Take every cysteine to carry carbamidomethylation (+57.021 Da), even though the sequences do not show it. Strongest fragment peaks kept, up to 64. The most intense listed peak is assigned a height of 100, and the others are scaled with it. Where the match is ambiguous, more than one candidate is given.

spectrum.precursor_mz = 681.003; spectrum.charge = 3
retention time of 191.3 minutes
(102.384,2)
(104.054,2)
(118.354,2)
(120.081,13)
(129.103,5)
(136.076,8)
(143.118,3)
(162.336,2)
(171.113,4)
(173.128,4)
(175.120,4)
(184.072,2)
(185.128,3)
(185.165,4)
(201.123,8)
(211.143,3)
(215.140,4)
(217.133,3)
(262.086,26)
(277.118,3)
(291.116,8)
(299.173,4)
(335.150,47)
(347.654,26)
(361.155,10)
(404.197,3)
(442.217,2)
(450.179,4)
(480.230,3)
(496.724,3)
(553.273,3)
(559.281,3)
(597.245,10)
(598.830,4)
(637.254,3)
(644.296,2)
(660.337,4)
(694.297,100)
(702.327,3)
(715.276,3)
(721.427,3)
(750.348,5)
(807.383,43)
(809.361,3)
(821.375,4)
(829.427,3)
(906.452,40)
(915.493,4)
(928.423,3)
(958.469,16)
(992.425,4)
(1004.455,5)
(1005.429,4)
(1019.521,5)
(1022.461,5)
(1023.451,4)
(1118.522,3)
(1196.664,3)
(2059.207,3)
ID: GGM(ox)VFELANSIVLPFDCR
Estimated confidence: confident, 99%
Next best: none found
Mods: oxidation on M3 | Intensity explained: 76% | Cleavages seen: 11 of 17 | Precursor neutral mass: 2039.987 Da | Order not shown by the fragments: G1-M3, F5-L7, A8-S10
Fragment assignments:
ion	m/z
M immonium	104.054
F immonium	120.081
internal SI-CO	173.128
y1	175.120
internal LA	185.128
internal SI	201.123
internal LP	211.143
b3	262.086
internal FE	277.118
internal LAN	299.173
y2	335.150
y5²⁺	347.654
b4	361.155
y6²⁺	404.197
y3	450.179
y4	597.245
y5	694.297
b7	750.348
y6	807.383
y7	906.452
b10-CH4SO	958.469
b10-H2O	1004.455
b10-NH3	1005.429
b10	1022.461
b11-NH3	1118.522

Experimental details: The sample under study is from Homo sapiens. The sample: material: prostate tissue, FFPE radical prostatectomy; extract: whole cell protein extract, FASP digest; method: super-SILAC spike-in, SAX fractionation, Q Exactive. The protein sample was treated with trypsin for digestion. The method of fragmentation was HCD.